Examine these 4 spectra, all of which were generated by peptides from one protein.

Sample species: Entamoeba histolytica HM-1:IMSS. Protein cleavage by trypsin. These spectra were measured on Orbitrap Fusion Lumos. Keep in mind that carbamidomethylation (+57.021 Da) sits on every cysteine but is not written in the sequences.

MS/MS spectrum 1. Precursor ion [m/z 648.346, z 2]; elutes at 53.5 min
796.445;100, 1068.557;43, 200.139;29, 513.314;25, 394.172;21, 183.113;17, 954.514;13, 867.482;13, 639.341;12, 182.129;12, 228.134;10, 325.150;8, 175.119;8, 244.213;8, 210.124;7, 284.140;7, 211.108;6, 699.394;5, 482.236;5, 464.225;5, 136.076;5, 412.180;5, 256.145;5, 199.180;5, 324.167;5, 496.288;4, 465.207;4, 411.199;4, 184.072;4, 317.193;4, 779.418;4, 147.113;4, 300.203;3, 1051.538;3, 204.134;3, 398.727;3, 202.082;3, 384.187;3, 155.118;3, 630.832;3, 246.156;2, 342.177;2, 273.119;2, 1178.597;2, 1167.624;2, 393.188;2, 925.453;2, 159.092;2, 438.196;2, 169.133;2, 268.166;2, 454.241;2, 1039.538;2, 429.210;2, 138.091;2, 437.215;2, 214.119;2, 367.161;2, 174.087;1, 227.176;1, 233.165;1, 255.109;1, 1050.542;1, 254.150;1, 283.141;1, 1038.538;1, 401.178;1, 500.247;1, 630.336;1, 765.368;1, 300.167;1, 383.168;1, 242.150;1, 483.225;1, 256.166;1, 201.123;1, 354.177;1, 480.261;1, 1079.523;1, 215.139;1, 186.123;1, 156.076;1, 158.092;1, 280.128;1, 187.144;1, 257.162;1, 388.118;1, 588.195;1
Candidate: QVNSAPWPVAAR 99%
Fragment matches: y1 at 175.119 | y2 at 246.156 | y3 at 317.193 | y5 at 513.314 | y6 at 699.394 | y7 at 796.445 | y7(2+) at 398.727 | y8 at 867.482 | y9 at 954.514 | y10 at 1068.557 | y11 at 1167.624 | b2 at 228.134 | b3 at 342.177 | b4 at 429.210 | b5 at 500.247 | b10 at 1050.542 | y1-NH3 at 158.092 | y3-NH3 at 300.167 | y5-NH3 at 496.288 | y7-NH3 at 779.418 | y10-NH3 at 1051.538 | b2-H2O at 210.124 | b2-NH3 at 211.108 | b3-H2O at 324.167 | b3-NH3 at 325.150 | b4-H2O at 411.199 | b4-NH3 at 412.180 | b5-H2O at 482.236 | b7-H2O at 765.368 | a2 at 200.139 | parent-H2O(2+) at 639.341 | int NS-CO at 174.087 | int NS-H2O at 184.072 | int VN-CO at 186.123 | int NS at 202.082 | int VN at 214.119 | int VAA at 242.150 | int NSA-H2O at 255.109 | int PW-CO at 256.145 | int PVA at 268.166 | int NSA at 273.119 | int PW at 284.140 | int PWPV at 480.261 | imm. W at 159.092

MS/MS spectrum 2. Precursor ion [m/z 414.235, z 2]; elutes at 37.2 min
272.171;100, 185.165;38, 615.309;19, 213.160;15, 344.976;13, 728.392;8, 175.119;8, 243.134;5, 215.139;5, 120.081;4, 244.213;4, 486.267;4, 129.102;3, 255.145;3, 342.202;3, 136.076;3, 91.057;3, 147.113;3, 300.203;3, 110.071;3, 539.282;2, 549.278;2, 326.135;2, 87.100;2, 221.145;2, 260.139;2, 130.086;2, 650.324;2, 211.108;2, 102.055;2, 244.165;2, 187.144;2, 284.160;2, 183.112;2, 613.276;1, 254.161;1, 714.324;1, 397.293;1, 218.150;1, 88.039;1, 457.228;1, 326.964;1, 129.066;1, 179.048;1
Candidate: VLEVDPR 99%
Fragment matches: y1 at 175.119 | y2 at 272.171 | y4 at 486.267 | y5 at 615.309 | y6 at 728.392 | b2 at 213.160 | b3 at 342.202 | y2-H2O at 254.161 | y2-NH3 at 255.145 | a2 at 185.165 | int LE-CO at 215.139 | int LE at 243.134 | int LEVD at 457.228 | imm. D at 88.039 | imm. E at 102.055

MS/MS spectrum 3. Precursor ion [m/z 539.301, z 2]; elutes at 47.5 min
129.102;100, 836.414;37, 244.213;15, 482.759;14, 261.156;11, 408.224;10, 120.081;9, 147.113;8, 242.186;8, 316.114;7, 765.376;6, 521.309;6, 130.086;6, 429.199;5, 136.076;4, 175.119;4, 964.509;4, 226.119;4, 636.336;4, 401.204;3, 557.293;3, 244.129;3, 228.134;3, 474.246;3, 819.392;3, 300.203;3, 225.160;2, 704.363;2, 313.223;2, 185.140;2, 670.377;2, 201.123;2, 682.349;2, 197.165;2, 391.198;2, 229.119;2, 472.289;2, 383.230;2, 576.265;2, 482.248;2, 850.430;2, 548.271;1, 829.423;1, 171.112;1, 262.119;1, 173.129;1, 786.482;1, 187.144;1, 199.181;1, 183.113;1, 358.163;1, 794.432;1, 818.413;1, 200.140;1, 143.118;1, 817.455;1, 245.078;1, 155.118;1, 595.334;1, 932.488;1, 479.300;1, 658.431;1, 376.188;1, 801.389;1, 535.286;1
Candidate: LKAEDIFNK 99%
Fragment matches: y1 at 147.113 | y2 at 261.156 | y3 at 408.224 | y4 at 521.309 | y5 at 636.336 | y6 at 765.376 | y7 at 836.414 | y8 at 964.509 | y8(2+) at 482.759 | b2 at 242.186 | b3 at 313.223 | b5 at 557.293 | b6 at 670.377 | y1-H2O at 129.102 | y1-NH3 at 130.086 | y2-NH3 at 244.129 | y3-NH3 at 391.198 | y7-NH3 at 819.392 | y8-NH3(2+) at 474.246 | b2-NH3 at 225.160 | int KA at 200.140 | int DI-CO at 201.123 | int DI at 229.119 | int ED at 245.078 | int FN at 262.119 | int AED at 316.114 | int EDI at 358.163 | int DIF at 376.188 | int AEDI at 429.199 | imm. F at 120.081

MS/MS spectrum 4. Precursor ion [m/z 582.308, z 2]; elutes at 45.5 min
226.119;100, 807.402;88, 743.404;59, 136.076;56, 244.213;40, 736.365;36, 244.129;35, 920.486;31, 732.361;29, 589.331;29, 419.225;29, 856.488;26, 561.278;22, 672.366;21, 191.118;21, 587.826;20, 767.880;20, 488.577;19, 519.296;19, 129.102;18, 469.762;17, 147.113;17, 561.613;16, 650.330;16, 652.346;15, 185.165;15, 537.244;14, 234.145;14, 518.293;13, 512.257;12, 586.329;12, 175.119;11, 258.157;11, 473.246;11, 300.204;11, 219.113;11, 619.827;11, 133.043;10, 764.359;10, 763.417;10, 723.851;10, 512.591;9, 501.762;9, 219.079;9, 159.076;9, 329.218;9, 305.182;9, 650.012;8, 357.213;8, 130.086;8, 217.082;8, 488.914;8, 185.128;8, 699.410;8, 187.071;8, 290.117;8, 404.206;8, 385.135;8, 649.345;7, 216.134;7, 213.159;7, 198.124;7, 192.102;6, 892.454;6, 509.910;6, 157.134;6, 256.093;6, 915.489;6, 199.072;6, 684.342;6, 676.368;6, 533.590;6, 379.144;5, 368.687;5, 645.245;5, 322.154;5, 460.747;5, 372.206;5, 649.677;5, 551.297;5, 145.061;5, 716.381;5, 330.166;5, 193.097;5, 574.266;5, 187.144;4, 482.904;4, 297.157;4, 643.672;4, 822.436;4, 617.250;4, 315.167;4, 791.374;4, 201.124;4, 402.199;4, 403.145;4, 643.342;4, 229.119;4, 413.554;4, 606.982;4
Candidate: GSVIAM[Oxidation]AVNASK 99%
Fragment matches: y1 at 147.113 | y2 at 234.145 | y3 at 305.182 | y4 at 419.225 | y5 at 518.293 | y6 at 589.331 | y7 at 736.365 | y7(2+) at 368.687 | y8 at 807.402 | y8(2+) at 404.206 | y9 at 920.486 | y9(2+) at 460.747 | b2 at 145.061 | b3 at 244.129 | b4 at 357.213 | y1-H2O at 129.102 | y1-NH3 at 130.086 | y4-NH3 at 402.199 | y7-CH4SO at 672.366 | y8-CH4SO at 743.404 | y8-CH4SO(2+) at 372.206 | y9-CH4SO at 856.488 | y10-NH3(2+) at 501.762 | b3-H2O at 226.119 | a3 at 216.134 | a4 at 329.218 | int AM[Oxidation]A at 290.117

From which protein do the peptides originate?
START domain-containing protein (EHI_161070, C4M2S3).

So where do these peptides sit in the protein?
LKAEDIFNK (66-74), QVNSAPWPVAAR (108-119), VLEVDPR (176-182), GSVIAMAVNASK (183-194).

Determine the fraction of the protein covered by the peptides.
Out of 211 residues, 40; that is 19%.